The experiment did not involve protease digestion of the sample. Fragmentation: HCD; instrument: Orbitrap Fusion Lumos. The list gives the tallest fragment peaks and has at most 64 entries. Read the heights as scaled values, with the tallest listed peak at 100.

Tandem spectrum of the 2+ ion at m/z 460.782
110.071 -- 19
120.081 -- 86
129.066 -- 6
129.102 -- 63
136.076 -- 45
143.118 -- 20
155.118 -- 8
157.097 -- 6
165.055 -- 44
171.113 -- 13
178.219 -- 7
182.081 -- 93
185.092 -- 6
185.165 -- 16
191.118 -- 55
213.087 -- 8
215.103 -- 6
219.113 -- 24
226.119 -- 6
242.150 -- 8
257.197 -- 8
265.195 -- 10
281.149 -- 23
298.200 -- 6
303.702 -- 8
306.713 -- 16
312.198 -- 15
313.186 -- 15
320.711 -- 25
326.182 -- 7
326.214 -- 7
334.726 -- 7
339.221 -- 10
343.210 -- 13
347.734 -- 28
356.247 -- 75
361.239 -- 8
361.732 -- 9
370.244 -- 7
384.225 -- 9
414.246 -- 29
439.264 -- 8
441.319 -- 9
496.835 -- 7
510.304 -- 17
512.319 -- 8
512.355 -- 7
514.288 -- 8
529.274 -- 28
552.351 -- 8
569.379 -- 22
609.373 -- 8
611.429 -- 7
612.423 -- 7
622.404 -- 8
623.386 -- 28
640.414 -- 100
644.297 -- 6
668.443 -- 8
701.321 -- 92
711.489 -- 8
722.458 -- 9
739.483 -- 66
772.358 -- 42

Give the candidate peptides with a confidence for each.
KKALQAVY (high)

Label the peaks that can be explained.
y1: 182.081
y2: 281.149
b2: 257.197
b4: 441.319
b5: 569.379
b6: 640.414
b6^2: 320.711
b7: 739.483
b7^2: 370.244
b5-17: 552.351
b6-18: 622.404
b6-17: 623.386
b6-17^2: 312.198
b7-17: 722.458
b7-18^2: 361.239
b7-17^2: 361.732
a6: 612.423
a7: 711.489
ALQ internal: 313.186
ALQA internal: 384.225
imm Y: 136.076
Likely co-fragmented peptide: FAGDDAPRA (2+, m/z 460.22): b2 219.113, y3 343.210, y4 414.246, y5 529.274, y6 644.297, y7 701.321, y8 772.358